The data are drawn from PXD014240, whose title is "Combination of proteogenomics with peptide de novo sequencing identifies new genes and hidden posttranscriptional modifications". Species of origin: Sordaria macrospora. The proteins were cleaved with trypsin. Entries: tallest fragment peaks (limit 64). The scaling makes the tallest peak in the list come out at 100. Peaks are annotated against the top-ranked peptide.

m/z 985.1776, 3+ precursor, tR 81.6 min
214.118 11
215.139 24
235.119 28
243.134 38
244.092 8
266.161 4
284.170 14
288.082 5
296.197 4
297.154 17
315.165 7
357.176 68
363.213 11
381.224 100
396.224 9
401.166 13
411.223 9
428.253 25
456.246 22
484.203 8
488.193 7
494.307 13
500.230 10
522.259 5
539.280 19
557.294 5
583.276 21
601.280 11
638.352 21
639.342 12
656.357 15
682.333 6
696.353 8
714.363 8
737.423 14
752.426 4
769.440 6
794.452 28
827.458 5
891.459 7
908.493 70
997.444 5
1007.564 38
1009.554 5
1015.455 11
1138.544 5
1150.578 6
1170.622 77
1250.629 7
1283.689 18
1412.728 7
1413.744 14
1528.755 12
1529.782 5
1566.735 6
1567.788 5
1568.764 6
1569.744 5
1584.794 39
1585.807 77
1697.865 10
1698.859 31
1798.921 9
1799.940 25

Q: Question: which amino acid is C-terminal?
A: Lysine, i.e. K.

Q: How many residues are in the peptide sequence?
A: Its length is 28 residues.

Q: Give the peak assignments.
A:
284.170	y2
381.224	y3
494.307	y4
737.423	y7
794.452	y8
908.493	y9
1007.564	y10
1170.622	y11
1283.689	y12
1412.728	y13
1584.794	y15
1697.865	y16
1798.921	y17
243.134	b2
357.176	b3
456.246	b4
557.294	b5
656.357	b6
769.440	b7
266.161	y2-18
363.213	y3-18
891.459	y9-17
1567.788	y15-17
539.280	b5-18
638.352	b6-18
639.342	b6-17
752.426	b7-17
1138.544	b11-17
215.139	a2
214.118	internal NV
235.119	internal PH
244.092	internal EN
288.082	internal GDD
297.154	internal NVT-18
315.165	internal NVT
401.166	internal LGDD

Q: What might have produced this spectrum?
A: LENVTVLGDDVTIGDEIYVNGGSVLPHK [high, 99%]